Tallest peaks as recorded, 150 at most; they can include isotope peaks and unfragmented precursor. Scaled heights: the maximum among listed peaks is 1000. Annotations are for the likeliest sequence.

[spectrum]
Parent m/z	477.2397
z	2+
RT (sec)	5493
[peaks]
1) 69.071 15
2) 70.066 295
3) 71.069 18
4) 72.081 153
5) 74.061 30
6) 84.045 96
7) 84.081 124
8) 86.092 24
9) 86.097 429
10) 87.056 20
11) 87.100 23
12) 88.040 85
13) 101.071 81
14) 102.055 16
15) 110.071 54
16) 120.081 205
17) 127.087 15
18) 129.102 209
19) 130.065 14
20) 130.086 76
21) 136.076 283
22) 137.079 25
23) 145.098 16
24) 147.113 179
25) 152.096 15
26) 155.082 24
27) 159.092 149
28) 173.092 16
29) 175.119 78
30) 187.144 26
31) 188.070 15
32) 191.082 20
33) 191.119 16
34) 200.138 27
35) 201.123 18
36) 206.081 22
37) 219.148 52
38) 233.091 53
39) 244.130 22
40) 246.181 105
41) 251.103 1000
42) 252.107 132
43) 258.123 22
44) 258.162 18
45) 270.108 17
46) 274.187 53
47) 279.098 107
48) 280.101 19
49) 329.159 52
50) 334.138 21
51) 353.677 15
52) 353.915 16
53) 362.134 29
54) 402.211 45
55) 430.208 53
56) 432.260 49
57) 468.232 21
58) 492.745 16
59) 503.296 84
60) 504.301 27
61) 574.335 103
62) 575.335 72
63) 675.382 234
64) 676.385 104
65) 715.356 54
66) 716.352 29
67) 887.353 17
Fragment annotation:
| m/z | ion |
|---|---|
| 147.113 | y(1) |
| 246.181 | y(2) |
| 432.260 | y(3) |
| 503.296 | y(4) |
| 574.335 | y(5) |
| 675.382 | y(6) |
| 279.098 | b(2) |
| 129.102 | y(1)-H2O |
| 130.086 | y(1)-NH3 |
| 362.134 | b(3)-H2O |
| 88.040 | a(1) |
| 251.103 | a(2) |
| 468.232 | precursor-H2O^2+ |
| 145.098 | internal TA-CO |
| 155.082 | internal TA-H2O |
| 173.092 | internal TA |
| 244.130 | internal TAA |
| 258.123 | internal AW |
| 329.159 | internal AAW |
| 430.208 | internal TAAW |
| 72.081 | immonium V |
| 74.061 | immonium T |
| 84.081 | immonium K-NH3 |
| 136.076 | immonium Y |
| 159.092 | immonium W |
| 137.079 | immonium Y 13C |
| 252.107 | a(2) 13C |
| 280.101 | b(2) 13C |
| 504.301 | y(4) 13C |
| 575.335 | y(5) 13C |
| 676.385 | y(6) 13C |
Top hit: DYTAAWVK (0.99)
Molecular formula: C45H64N10O13 | Precursor error: -0.6 ppm | Matched intensity: 65% | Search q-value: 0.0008 | From protein: Ascorbate peroxidase (THAPSDRAFT_38724, B8CFA9) | Position in protein: 249-256 | Stretches of unproven order: D1-Y2

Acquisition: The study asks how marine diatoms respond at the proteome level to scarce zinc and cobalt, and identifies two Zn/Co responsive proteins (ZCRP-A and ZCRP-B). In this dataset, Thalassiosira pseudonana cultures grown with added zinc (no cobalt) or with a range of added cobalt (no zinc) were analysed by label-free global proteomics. Conditions of this sample: organism: Thalassiosira pseudonana; strain: CCMP1335; material: whole cells; treatment: zinc added (no cobalt); time: log phase; medium: EDTA-buffered trace metal seawater medium. The enzyme used for digestion was trypsin. Acquisition was done on Q Exactive.